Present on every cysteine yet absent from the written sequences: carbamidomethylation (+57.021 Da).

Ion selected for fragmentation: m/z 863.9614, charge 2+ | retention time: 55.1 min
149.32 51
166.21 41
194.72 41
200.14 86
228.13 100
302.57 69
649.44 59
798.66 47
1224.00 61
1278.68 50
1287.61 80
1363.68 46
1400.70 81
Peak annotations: 1287.61 -> y12, 1400.70 -> y13, 228.13 -> b2, 200.14 -> a2
Proposed peptides:
- NIVLSGGSTLYKDFGR (60%)
Neutral mass: 1725.908 Da

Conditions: Sample species: Aspergillus brasiliensis CBS 101740. The sample: strain: CBS 101740; material: conidia; treatment: untreated control; dose: 0 J/cm2. Digestion enzyme: trypsin. The mass spectrometer used for acquisition was Q Exactive HF.